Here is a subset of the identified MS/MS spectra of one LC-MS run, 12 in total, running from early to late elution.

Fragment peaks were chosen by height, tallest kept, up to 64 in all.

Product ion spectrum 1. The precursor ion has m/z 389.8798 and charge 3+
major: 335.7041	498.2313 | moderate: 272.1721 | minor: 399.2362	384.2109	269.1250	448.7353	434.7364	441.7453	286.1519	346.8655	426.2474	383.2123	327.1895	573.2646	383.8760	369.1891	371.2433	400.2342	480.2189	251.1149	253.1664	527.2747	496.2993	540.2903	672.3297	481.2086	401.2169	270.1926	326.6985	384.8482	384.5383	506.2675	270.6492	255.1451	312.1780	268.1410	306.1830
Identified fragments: 255.1451: y2-NH3, 268.1410: b2-H2O, 269.1250: b2-NH3, 270.1926: int. LR, 270.6492: y4-NH3(2+), 272.1721: y2, 286.1519: b2, 326.6985: y5-H2O(2+), 327.1895: y5-NH3(2+), 335.7041: y5(2+), 346.8655: y8(3+), 369.1891: int. RPD, 383.8760: p-H2O(3+), 384.2109: b6(2+), 399.2362: int. LRE, 401.2169: y3, 441.7453: y7(2+), 448.7353: b7(2+), 480.2189: b4-H2O, 481.2086: b4-NH3, 498.2313: b4, 540.2903: y4-NH3
Best hit: ERPDLREPR
Estimated confidence: 0.99
PTMs: none; Intensity explained: 86%; Protein's organism: Myxococcus xanthus; Order taken from the database: P3-D4, L5-R6, P8-R9

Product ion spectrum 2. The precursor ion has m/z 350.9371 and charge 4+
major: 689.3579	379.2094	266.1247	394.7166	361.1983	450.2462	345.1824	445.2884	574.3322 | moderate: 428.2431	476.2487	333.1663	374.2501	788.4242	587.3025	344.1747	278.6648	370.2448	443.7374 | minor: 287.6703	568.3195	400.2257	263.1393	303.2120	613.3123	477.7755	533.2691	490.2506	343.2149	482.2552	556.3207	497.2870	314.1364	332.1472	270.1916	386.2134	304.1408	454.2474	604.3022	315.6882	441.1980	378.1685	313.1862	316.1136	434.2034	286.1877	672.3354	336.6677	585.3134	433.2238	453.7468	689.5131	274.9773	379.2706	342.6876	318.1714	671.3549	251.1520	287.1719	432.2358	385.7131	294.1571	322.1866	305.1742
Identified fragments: 263.1393: int. YV, 266.1247: b2, 278.6648: y5-H2O(2+), 286.1877: y2-NH3, 287.6703: y5(2+), 303.2120: y2, 313.1862: int. QLA, 316.1136: int. DEA, 336.6677: y6-NH3(2+), 345.1824: y6(2+), 361.1983: b3-H2O, 374.2501: y3, 378.1685: int. YVD, 379.2094: b3, 385.7131: y7-H2O(2+), 394.7166: y7(2+), 432.2358: b4-H2O, 433.2238: b4-NH3, 445.2884: y4, 450.2462: b4, 476.2487: y8(2+), 556.3207: y5-H2O, 574.3322: y5, 585.3134: a5, 613.3123: b5, 672.3354: y6-NH3, 689.3579: y6, 788.4242: y7
Best hit: HQLAYVDEAAKR
Estimated confidence: 0.99
PTMs: none; Intensity explained: 74%; Protein's organism: Myxococcus xanthus; Order taken from the database: H1-Q2, K11-R12

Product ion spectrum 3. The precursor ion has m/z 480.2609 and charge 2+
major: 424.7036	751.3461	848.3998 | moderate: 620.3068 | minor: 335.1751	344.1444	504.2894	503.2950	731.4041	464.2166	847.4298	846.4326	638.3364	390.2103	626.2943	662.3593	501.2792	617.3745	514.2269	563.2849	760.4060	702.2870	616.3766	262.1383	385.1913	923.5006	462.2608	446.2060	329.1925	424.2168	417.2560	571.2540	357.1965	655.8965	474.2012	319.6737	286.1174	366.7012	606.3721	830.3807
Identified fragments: 344.1444: b3, 357.1965: y6-H2O(2+), 390.2103: y3, 503.2950: y4, 616.3766: y5, 731.4041: y6, 846.4326: y7, 847.4298: y7 M+1
Best hit: LDDILSQR
Estimated confidence: 0.90
PTMs: none; Intensity explained: 9%; Protein's organism: Myxococcus xanthus; Order taken from the database: S6-R8
Probably mixed in: IPMGVEGMK/2 at m/z 481.25, with 335.1751: y3, 464.2166: y4, 563.2849: y5, 620.3068: y6, 751.3461: y7, 848.3998: y8

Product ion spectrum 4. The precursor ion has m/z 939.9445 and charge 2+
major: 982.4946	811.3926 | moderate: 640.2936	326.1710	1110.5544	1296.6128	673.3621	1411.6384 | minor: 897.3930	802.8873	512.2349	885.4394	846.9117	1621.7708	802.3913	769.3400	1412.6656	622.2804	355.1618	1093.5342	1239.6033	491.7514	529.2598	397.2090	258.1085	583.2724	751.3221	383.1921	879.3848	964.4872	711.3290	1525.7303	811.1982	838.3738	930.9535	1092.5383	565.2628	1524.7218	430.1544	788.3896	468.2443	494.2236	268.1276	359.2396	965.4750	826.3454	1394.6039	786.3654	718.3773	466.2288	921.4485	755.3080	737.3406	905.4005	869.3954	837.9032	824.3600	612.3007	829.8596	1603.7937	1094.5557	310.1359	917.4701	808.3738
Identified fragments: 258.1085: b3, 326.1710: int. PLD, 355.1618: b4, 359.2396: y3, 383.1921: int. PLDG, 397.2090: int. APLD, 430.1544: int. DGEQ, 468.2443: b5, 491.7514: y9(2+), 512.2349: int. PLDGE, 565.2628: b6-H2O, 583.2724: b6, 612.3007: a7, 622.2804: b7-H2O, 640.2936: b7, 673.3621: y6, 751.3221: b8-H2O, 769.3400: b8, 788.3896: y7, 802.3913: y15-H2O(2+), 802.8873: y15-NH3(2+), 811.3926: y15(2+), 837.9032: y16-H2O(2+), 846.9117: y16(2+), 869.3954: a9, 879.3848: b9-H2O, 885.4394: y8, 897.3930: b9, 964.4872: y9-H2O, 965.4750: y9-NH3, 982.4946: y9, 1092.5383: y10-H2O, 1093.5342: y10-NH3, 1110.5544: y10, 1239.6033: y11, 1296.6128: y12, 1411.6384: y13, 1524.7218: y14, 1525.7303: y14 M+1, 1621.7708: y15
Best hit: DAAPLDGEQPPDGQELAR
Estimated confidence: 0.99
PTMs: none; Intensity explained: 89%; Protein's organism: Myxococcus xanthus; Order taken from the database: D1-A2, G13-E15, L16-R18

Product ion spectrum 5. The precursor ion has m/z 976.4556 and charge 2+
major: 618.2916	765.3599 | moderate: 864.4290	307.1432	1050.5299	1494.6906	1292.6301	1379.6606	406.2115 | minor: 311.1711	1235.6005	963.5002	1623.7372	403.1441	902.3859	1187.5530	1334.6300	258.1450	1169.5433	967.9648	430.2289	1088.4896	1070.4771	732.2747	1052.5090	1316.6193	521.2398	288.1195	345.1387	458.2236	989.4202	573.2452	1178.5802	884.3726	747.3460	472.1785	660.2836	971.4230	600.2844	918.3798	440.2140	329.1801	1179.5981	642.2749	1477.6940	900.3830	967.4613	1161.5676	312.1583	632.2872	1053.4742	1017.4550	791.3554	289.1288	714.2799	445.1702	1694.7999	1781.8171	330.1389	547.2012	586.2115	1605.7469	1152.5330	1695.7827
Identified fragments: 258.1450: b3, 288.1195: int. SAE, 307.1432: y2, 311.1711: b4-H2O, 312.1583: int. PDV, 329.1801: b4, 330.1389: int. SGGQ, 403.1441: int. SAED, 406.2115: y3, 430.2289: a5, 440.2140: b5-H2O, 458.2236: b5, 521.2398: y4, 573.2452: b6, 600.2844: y5-H2O, 618.2916: y5, 632.2872: a7, 642.2749: b7-H2O, 660.2836: b7, 747.3460: y6-H2O, 765.3599: y6, 864.4290: y7, 884.3726: b10-H2O, 902.3859: b10, 963.5002: y8, 967.4613: p-H2O(2+), 967.9648: p-H2O(2+) M+1, 989.4202: b11, 1050.5299: y9, 1070.4771: b12-H2O, 1088.4896: b12, 1161.5676: y10-NH3, 1169.5433: b13-H2O, 1178.5802: y10, 1187.5530: b13, 1235.6005: y11, 1292.6301: y12, 1316.6193: b14-H2O, 1334.6300: b14, 1379.6606: y13, 1494.6906: y14, 1623.7372: y15, 1781.8171: y17
Best hit: GISAEDSGGQSVVFPDVC(+57.02)K
Estimated confidence: 0.99
PTMs: carbamidomethylation on C18; Intensity explained: 90%; Protein's organism: Myxococcus xanthus; Order taken from the database: G1-I2, C18-K19

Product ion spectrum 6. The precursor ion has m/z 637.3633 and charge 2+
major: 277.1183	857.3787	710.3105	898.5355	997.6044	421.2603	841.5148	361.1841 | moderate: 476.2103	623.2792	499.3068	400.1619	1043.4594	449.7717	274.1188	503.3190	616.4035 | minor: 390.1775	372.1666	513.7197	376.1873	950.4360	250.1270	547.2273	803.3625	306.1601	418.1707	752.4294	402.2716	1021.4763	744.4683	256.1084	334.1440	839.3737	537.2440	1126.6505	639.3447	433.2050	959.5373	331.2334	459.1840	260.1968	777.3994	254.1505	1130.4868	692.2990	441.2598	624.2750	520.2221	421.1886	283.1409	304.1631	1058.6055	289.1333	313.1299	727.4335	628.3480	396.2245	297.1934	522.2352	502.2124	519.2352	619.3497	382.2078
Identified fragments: 254.1505: int. VGP, 260.1968: y2, 277.1183: b2, 283.1409: int. GPQ, 331.2334: y3, 376.1873: b3, 382.2078: int. VGPQ, 396.2245: int. GPQL, 402.2716: y4, 421.2603: y8(2+), 433.2050: b4, 441.2598: y9-NH3(2+), 449.7717: y9(2+), 499.3068: y10(2+), 503.3190: y5, 616.4035: y6, 727.4335: y7-NH3, 744.4683: y7, 841.5148: y8, 898.5355: y9, 997.6044: y10, 1126.6505: y11
Best hit: FEVGPQLTAALK
Estimated confidence: 0.99
PTMs: none; Intensity explained: 48%; Protein's organism: Myxococcus xanthus; Order taken from the database: L11-K12

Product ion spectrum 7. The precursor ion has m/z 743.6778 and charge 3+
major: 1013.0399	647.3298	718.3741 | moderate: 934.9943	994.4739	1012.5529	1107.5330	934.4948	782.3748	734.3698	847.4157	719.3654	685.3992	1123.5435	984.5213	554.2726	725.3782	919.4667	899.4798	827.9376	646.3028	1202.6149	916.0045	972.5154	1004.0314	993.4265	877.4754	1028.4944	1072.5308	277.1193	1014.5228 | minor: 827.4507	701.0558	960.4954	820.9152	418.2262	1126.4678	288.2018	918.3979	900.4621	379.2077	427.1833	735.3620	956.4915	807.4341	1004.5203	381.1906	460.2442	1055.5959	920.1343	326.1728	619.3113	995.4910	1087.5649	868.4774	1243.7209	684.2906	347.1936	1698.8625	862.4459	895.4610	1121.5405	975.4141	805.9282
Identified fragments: 347.1936: y3, 418.2262: y4, 647.3298: y7, 684.2906: b6-H2O, 718.3741: y8, 820.9152: y16(2+), 847.4157: y9, 918.3979: b8-H2O, 975.4141: b9-H2O, 993.4265: b9, 994.4739: y10, 1123.5435: y11
Best hit: ENTEDIYAGIEFEAGTAAAEK
Estimated confidence: 0.90
PTMs: none; Intensity explained: 21%; Protein's organism: Myxococcus xanthus; Order taken from the database: E1-D5, I6-G9, G15-A17, A19-K21

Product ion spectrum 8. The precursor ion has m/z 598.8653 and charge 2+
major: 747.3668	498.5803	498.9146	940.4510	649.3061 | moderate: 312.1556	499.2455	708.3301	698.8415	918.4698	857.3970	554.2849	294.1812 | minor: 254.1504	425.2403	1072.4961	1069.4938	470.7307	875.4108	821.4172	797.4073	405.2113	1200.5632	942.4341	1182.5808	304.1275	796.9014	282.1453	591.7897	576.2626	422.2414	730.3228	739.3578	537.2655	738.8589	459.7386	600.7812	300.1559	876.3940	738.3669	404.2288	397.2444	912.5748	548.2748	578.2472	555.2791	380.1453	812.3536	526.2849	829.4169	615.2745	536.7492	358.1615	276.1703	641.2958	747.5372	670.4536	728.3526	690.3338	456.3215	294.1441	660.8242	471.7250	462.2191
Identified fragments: 456.3215: y4, 670.4536: y6, 912.5748: y8
Best hit: GQVELLTPLVK
Estimated confidence: 0.90
PTMs: none; Intensity explained: 1%; Protein's organism: Myxococcus xanthus; Order taken from the database: G1-V3, E4-L5, L6-T7, P8-K11

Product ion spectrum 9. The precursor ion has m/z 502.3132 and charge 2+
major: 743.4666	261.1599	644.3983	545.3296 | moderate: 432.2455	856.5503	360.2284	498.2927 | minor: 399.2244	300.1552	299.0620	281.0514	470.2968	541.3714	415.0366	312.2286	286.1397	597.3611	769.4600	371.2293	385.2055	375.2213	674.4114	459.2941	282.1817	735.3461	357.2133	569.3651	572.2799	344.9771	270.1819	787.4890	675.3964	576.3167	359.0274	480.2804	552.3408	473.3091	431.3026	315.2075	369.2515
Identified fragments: 261.1599: b2, 270.1819: int. VLG, 286.1397: int. GEV, 300.1552: int. LGE, 312.2286: int. LVV, 357.2133: y3-H2O, 360.2284: b3, 369.2515: int. VVLG, 375.2213: y3, 399.2244: int. VLGE, 431.3026: a4, 432.2455: y4, 459.2941: b4, 545.3296: y5, 644.3983: y6, 743.4666: y7, 856.5503: y8
Best hit: FLVVLGEVK
Estimated confidence: 0.99
PTMs: none; Intensity explained: 84%; Protein's organism: Myxococcus xanthus; Order taken from the database: E7-K9

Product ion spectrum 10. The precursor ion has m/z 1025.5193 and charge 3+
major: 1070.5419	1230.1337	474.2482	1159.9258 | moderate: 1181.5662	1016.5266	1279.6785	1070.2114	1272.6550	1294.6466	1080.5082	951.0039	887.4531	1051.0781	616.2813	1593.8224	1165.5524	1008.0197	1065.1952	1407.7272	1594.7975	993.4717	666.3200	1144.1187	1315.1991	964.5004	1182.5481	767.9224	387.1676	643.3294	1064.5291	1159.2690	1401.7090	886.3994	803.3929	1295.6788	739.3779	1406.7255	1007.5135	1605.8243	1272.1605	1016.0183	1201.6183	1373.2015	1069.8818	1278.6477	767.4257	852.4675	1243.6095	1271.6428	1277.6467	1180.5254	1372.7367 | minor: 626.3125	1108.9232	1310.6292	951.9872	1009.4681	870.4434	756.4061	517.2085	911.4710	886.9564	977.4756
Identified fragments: 474.2482: y4, 517.2085: b6, 616.2813: b7, 739.3779: y13(2+), 951.0039: y17(2+), 964.5004: y8, 1051.0781: y19(2+), 1144.1187: y21(2+), 1201.6183: y22(2+), 1230.1337: y23(2+), 1279.6785: y24(2+), 1315.1991: y25(2+), 1406.7255: y12, 1407.7272: y12 M+1
Best hit: MAAGDAVGDSVSIGRPIANTQVYVLDPAMR
Estimated confidence: 0.90
PTMs: none; Intensity explained: 27%; Protein's organism: Myxococcus xanthus; Order taken from the database: M1-D5, S10-V11, S12-I13, G14-I17, N19-V22, Y23-D26, P27-R30

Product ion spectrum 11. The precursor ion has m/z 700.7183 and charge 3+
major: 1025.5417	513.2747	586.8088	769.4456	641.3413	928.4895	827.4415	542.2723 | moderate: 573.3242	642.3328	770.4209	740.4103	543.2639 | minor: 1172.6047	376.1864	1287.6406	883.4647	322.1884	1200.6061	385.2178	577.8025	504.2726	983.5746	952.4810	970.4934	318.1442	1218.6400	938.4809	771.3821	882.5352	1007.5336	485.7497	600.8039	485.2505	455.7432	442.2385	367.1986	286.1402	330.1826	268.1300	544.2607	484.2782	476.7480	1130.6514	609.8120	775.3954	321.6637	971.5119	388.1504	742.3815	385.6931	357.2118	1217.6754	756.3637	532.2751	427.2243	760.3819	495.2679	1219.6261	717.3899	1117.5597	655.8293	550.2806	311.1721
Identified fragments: 321.6637: b6(2+), 385.6931: b7(2+), 442.2385: b8(2+), 476.7480: b9-H2O(2+), 485.7497: b9(2+), 550.2806: b10-H2O(2+), 573.3242: y5, 600.8039: b11-H2O(2+), 609.8120: b11(2+), 769.4456: y7, 882.5352: y8, 883.4647: b8, 952.4810: b9-H2O, 970.4934: b9, 983.5746: y9, 1117.5597: b10, 1130.6514: y10, 1200.6061: b11-H2O, 1217.6754: y11
Best hit: RDDGVVQLSFTLPVPLSEK
Estimated confidence: 0.90
PTMs: none; Intensity explained: 19%; Protein's organism: Myxococcus xanthus; Order taken from the database: R1-V6, P13-V14, P15-K19
Probably mixed in: LDFPTSVVGYFR/2 at m/z 700.86, with 322.1884: y2, 376.1864: b3, 485.2505: y3, 542.2723: y4, 641.3413: y5, 740.4103: y6, 760.3819: b7, 827.4415: y7, 928.4895: y8, 1025.5417: y9, 1172.6047: y10, 1287.6406: y11

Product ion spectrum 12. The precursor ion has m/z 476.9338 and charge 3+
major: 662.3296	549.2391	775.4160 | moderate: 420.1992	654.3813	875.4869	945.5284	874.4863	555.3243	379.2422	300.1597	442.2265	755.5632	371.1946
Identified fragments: 300.1597: b3, 371.1946: b4, 420.1992: y3, 549.2391: y4, 555.3243: b6, 654.3813: b7, 662.3296: y5, 775.4160: y6, 874.4863: y7, 875.4869: y7 M+1, 945.5284: y8
Best hit: GELALAVIIENMR
Estimated confidence: 0.99
PTMs: none; Intensity explained: 89%; Protein's organism: Myxococcus xanthus; Order taken from the database: G1-L3, N11-R13

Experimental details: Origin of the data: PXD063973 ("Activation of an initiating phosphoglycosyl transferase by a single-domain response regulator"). The biological material was derived from Myxococcus xanthus DK 1622. The study asks how the phosphorylated single-domain response regulator EpsW activates exopolysaccharide biosynthesis in Myxococcus xanthus. It compares whole-cell proteomes of an epsW deletion mutant and wild type, and uses MiniTurbo proximity labelling (mTurbo-EpsW versus an sfGFP-mTurbo control) in wild type, difE and difD difG mutant backgrounds to find EpsW interaction partners. Recorded for this sample: strain: DK1622 background; material: cells. Proteolysis was carried out with trypsin. Instrument: Orbitrap Exploris 480; fragmentation: HCD.